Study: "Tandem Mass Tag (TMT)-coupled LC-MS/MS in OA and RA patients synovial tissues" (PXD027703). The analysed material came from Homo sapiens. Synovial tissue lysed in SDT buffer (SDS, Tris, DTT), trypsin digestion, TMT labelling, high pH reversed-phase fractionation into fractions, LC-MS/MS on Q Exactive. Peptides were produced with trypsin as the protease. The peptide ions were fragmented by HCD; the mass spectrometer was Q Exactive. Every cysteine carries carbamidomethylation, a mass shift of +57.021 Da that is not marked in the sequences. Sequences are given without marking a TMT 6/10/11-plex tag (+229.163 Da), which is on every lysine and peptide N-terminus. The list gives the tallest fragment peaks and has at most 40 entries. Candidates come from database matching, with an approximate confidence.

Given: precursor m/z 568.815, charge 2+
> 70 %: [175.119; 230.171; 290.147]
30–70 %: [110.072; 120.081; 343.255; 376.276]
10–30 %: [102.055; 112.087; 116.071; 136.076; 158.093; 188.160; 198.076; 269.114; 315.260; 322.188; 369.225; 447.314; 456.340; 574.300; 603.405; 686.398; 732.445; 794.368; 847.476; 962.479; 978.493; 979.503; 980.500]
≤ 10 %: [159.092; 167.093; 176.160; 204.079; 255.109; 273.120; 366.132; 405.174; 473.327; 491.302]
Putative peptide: IIFEDDR (almost certain)
PTMs: only the fixed ones
Formula: C48[13C]4H82N11[15N]O16
Explained intensity: 61%
Protein: Adenosine 5'-monophosphoramidase HINT1 (HINT1, P49773)
Protein positions: 31-37
Measured neutral mass: 1135.615 Da
Order not fixed by the main ion series: none
Assigned peaks: 102.055 = immonium E | 112.087 = immonium R-17 | 120.081 = immonium F | 158.093 = y1-17 | 175.119 = y1 | 230.171 = whole tag | 273.120 = y2-17 | 290.147 = y2 | 315.260 = a1 | 343.255 = b1 | 405.174 = y3 | 456.340 = b2 | 603.405 = b3 | 732.445 = b4 | 794.368 = y6 | 847.476 = b5